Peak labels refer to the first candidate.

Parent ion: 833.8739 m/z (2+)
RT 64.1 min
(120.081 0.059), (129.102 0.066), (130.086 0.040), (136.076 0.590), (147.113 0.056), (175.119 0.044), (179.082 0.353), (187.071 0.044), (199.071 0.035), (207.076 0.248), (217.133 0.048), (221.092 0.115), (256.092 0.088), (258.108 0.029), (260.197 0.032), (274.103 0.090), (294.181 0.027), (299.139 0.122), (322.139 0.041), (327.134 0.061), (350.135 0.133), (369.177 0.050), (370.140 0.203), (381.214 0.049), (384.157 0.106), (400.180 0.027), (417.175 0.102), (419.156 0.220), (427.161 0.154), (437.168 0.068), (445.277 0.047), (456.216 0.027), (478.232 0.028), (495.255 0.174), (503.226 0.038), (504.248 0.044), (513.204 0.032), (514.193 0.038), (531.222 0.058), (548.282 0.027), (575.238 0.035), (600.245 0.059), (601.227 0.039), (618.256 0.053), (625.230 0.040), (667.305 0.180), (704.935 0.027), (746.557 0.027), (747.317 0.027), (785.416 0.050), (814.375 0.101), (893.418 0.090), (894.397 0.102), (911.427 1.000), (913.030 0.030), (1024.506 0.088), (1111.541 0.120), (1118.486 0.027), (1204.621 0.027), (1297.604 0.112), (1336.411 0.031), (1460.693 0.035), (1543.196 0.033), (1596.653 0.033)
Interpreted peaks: 120.081 (F immonium); 129.102 (y(1)-H2O); 130.086 (y(1)-NH3); 136.076 (Y immonium); 147.113 (y(1)); 179.082 (a(1)); 187.071 (int(GE)); 207.076 (b(1)); 221.092 (int(YG)); 256.092 (int(GES-H2O)); 274.103 (int(GES)); 294.181 (y(2)); 350.135 (int(YGE)); 370.140 (b(2)); 381.214 (y(3)); 417.175 (int(PFGD)); 427.161 (b(3)); 437.168 (int(YGES)); 456.216 (y(8)++); 478.232 (y(4)-NH3); 495.255 (y(4)); 504.248 (y(9)-NH3++); 531.222 (int(PFGDN)); 618.256 (int(PFGDNS)); 625.230 (b(5)-H2O); 667.305 (y(6)); 814.375 (y(7)); 893.418 (y(8)-H2O); 894.397 (y(8)-NH3); 911.427 (y(8)); 1024.506 (y(9)); 1111.541 (y(10)); 1297.604 (y(12))
Peptide matches: {"[Carbamyl]-YYGESLPFGDNSFK": "99%"}
Molecular formula: C77H103N17O25
Calculated monoisotopic mass: 1665.7311 Da
Precursor error: +1.3 ppm
Organism: Homo sapiens
Order taken from the database: G9-D10

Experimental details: Taxonomy: Homo sapiens. The digestion used trypsin. Precursors were fragmented using HCD.